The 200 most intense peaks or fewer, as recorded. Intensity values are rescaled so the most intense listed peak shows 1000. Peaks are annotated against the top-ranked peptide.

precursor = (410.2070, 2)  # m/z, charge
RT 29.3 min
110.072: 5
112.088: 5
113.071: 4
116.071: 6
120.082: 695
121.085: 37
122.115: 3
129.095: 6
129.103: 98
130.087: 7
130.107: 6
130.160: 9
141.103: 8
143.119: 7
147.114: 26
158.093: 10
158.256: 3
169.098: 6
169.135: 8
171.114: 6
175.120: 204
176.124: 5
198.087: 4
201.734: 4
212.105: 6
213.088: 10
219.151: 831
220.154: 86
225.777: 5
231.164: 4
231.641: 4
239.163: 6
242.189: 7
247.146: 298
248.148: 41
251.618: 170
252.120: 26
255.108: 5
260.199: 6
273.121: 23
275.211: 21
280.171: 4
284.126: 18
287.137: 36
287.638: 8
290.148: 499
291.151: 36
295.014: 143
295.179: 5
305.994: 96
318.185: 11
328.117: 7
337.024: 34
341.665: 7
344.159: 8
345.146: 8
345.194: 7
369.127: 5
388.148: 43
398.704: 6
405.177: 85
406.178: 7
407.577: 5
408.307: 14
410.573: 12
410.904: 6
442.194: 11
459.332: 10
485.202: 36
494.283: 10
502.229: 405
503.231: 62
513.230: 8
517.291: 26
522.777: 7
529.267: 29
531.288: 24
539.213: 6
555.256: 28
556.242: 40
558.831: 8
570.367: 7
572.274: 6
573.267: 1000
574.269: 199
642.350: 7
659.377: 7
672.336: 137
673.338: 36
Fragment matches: 112.09 = immonium R-NH3; 120.08 = immonium F; 121.09 = immonium F iso1; 141.10 = int. AP-CO; 143.12 = int. VA-CO; 158.09 = y1-NH3; 169.10 = int. AP; 171.11 = int. VA; 175.12 = y1; 176.12 = y1 iso1; 213.09 = int. PD; 219.15 = a2; 220.15 = a2 iso1; 247.15 = b2; 248.15 = b2 iso1; 251.62 = y4 2+; 252.12 = y4 2+ iso1; 273.12 = y2-NH3; 284.13 = int. APD; 287.14 = y5 2+; 287.64 = y5 2+ iso1; 290.15 = y2; 291.15 = y2 iso1; 318.19 = b3; 328.12 = int. PDD; 388.15 = y3-NH3; 405.18 = y3; 406.18 = y3 iso1; 485.20 = y4-NH3; 502.23 = y4; 503.23 = y4 iso1; 555.26 = y5-H2O; 556.24 = y5-NH3; 573.27 = y5; 574.27 = y5 iso1; 672.34 = y6; 673.34 = y6 iso1
Ranking:
1. FVAPDDR, 99%
Mods: none | Chemical formula: C36H54N10O12 | Theoretical neutral mass: 818.3923 Da | Mass error: +8.8 ppm | Backbone bonds with an ion: 6 of 6 | Protein's organism: Homo sapiens | Neutral mass: 818.399 Da

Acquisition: Taxon: Homo sapiens. Precursor fragmentation: HCD.